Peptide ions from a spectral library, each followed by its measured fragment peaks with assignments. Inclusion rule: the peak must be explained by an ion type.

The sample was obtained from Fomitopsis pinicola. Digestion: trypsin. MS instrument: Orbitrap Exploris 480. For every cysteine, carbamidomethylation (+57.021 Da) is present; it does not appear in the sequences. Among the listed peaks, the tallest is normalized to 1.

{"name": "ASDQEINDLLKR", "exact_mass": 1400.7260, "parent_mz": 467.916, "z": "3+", "peaks": {"131.08": [0.64, "a2"], "159.08": [0.39, "b2"], "175.12": [0.57, "y1"], "244.09": [0.35, "int. DQ"], "303.21": [0.21, "y2"], "343.16": [0.24, "int. IND"], "373.14": [0.21, "int. DQE"], "416.30": [0.22, "y3"], "436.27": [0.22, "y7++"], "500.79": [0.18, "y8++"], "529.38": [0.34, "y4"], "555.82": [0.24, "y9-H2O++"], "556.31": [0.50, "y9-NH3++"], "622.33": [0.23, "y10++"], "644.41": [0.18, "y5"], "741.42": [0.15, "y6-NH3"], "758.45": [1.00, "y6"], "871.53": [0.47, "y7"], "1000.58": [0.40, "y8"]}}
Probability: 0.99

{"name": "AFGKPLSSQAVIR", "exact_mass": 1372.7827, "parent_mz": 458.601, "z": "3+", "peaks": {"120.08": [1.00, "Imm-F"], "173.13": [0.08, "int. LS-CO"], "175.12": [0.48, "y1"], "186.12": [0.15, "int. GK"], "191.12": [0.75, "a2"], "201.12": [0.20, "int. LS"], "219.11": [0.47, "b2"], "288.20": [0.12, "y2"], "387.27": [0.12, "y3"], "485.79": [0.18, "y9++"], "501.28": [0.30, "b5"], "586.37": [0.10, "y5"], "600.34": [0.48, "b12++"], "673.40": [0.11, "y6"], "760.43": [0.25, "y7"], "970.57": [0.36, "y9"]}}
Probability: 0.99